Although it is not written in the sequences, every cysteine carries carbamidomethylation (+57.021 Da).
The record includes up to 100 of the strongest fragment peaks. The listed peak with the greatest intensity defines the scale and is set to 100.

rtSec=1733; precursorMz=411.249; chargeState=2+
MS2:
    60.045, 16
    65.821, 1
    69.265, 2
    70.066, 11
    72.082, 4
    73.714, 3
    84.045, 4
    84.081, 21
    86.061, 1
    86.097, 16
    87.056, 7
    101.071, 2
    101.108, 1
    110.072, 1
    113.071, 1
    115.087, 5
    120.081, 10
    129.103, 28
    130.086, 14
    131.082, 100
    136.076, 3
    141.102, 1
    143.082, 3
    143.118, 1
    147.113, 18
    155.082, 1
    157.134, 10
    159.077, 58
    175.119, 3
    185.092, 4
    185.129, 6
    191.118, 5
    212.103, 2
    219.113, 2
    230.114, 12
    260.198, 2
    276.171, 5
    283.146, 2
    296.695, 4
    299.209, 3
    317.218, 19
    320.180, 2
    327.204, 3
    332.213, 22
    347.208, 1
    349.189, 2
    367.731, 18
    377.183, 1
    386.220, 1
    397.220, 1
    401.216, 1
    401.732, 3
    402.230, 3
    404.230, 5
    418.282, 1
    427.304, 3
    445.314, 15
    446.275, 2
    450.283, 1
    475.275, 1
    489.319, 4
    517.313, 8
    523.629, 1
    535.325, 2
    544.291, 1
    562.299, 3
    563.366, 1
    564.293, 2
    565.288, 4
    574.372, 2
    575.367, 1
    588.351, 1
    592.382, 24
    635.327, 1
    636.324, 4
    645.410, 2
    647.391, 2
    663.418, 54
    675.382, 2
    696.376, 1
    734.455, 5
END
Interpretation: SAAFKGLK
Conf.: 99%
Other contenders: none found
Chemical formula: C38H64N10O10 | Calculated mass: 820.4807 Da | Explained intensity: 80% | Neutral mass: 820.483 Da | Cleavage: one end was not made by the enzyme | Residues the ladder does not order: none
Peak identities:
ion	m/z
y1	147.11
y2	260.20
y3	317.22
y4	445.31
y5	592.38
y5²⁺	296.70
y6	663.42
y6²⁺	332.21
y7	734.46
y7²⁺	367.73
b2	159.08
b3	230.11
b4	377.18
b6	562.30
b7	675.38
y1-H2O	129.10
y1-NH3	130.09
y3-H2O	299.21
y4-H2O	427.30
b3-H2O	212.10
b6-H2O	544.29
a1	60.05
a2	131.08
a4	349.19
a7	647.39
internal-AA-CO	115.09
internal-AA	143.08
internal-AF-CO	191.12
internal-AF	219.11
internal-FK	276.17
internal-AFK	347.21
internal-AFKG	404.23
internal-FKGL	446.28
imm. K-NH3	84.08
imm. L/I	86.10
imm. K	101.11
imm. F	120.08

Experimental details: The sample analysed here came from Homo sapiens. Sample conditions: material: healthy skin; clinical group: healthy volunteer. Peptides were produced with trypsin as the protease. Spectra from Q Exactive, fragmentation method HCD.